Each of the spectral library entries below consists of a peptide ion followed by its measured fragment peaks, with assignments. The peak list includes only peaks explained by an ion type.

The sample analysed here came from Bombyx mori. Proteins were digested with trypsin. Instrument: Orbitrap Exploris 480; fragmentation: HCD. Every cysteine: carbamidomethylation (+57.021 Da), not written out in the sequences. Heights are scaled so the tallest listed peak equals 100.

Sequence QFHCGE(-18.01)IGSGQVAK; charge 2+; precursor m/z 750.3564
186.088	15	internal-GQ
200.140	19	y2-H2O
218.150	76	y2
240.134	10	internal-IGS-H2O
258.145	10	internal-IGS
273.119	7	internal-SGQ
298.098	10	internal-HC
317.219	30	y3
330.141	11	internal-GSGQ
396.168	98	b3-NH3
413.195	21	b3
456.196	9	b8²⁺
502.300	19	y5
556.199	39	b4-NH3
589.336	15	y6
613.216	20	b5-NH3
630.244	27	b5
646.354	75	y7
713.282	20	a6
741.275	100	b6
741.849	19	p-NH3²⁺
759.438	36	y8
826.370	19	a7
854.362	67	b7
911.385	24	b8
980.405	10	b9-H2O
998.417	14	b9
1037.428	8	b10-H2O
1055.441	16	b10
1155.506	9	a11
1183.499	66	b11
1282.565	25	b12
1353.606	12	b13
Conf.: probable

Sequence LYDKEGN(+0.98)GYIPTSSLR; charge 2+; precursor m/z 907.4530
175.119	27	y1
249.160	31	a2
277.157	20	b2
392.182	16	b3
631.311	19	b5-H2O
649.320	31	b5
660.369	100	y6
711.867	17	y13²⁺
712.366	18	y13²⁺ isotope
769.381	18	y14²⁺
773.456	16	y7
821.370	16	b7
993.539	84	y9
1108.562	34	y10
1165.589	94	y11
1294.630	61	y12
Conf.: confident

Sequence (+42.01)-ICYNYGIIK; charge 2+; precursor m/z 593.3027
128.107	100	a1
129.102	9	y1-H2O
130.087	7	y1-NH3
133.043	12	imm(C(cam))
136.076	11	imm(Y)
147.113	15	y1
171.112	1	internal-GI
250.119	2	internal-YN-CO
260.197	14	y2
278.114	10	internal-YN
288.138	12	a2
296.107	5	internal-CY-CO
298.122	2	b2-H2O
316.133	9	b2
324.102	2	internal-CY
334.178	4	internal-YGI
335.136	8	internal-NYG
373.282	2	y3
430.303	10	y4
438.144	5	internal-CYN
448.220	6	internal-NYGI
498.200	7	internal-YNYG
601.206	2	internal-CYNY
690.387	2	y6-NH3
707.415	12	y6
756.310	2	b5
796.297	1	b6-NH3
870.474	27	y7
1013.475	3	y8-NH3
1030.505	20	y8
Conf.: probable